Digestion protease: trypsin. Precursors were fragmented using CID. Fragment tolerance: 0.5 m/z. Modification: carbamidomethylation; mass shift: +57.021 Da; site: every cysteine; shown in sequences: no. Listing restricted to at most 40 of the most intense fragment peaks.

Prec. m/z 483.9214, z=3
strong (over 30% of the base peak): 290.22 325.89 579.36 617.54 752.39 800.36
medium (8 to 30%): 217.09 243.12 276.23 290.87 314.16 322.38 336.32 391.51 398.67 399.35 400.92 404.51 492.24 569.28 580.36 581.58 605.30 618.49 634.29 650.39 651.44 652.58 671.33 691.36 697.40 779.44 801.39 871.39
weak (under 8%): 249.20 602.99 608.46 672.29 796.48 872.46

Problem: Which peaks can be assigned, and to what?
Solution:
* 579.36 = y5
* 617.54 = y11(2+)
* 290.22 = y5(2+)
* 800.36 = b7
* 325.89 = y6(2+)
* 580.36 = y5 13C
* 650.39 = y6
* 400.92 = b7(2+)
* 871.39 = b8
* 217.09 = b2
* 671.33 = b6
* 801.39 = b7 13C
* 779.44 = y7
* 336.32 = b6(2+)
* 651.44 = y6 13C
* 602.99 = b11(2+)
* 608.46 = y11-H2O(2+)
* 872.46 = b8 13C
* 672.29 = b6 13C

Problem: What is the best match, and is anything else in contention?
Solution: DTAHFVEAPVHVK
Match confidence: 99%

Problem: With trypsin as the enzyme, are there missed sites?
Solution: No.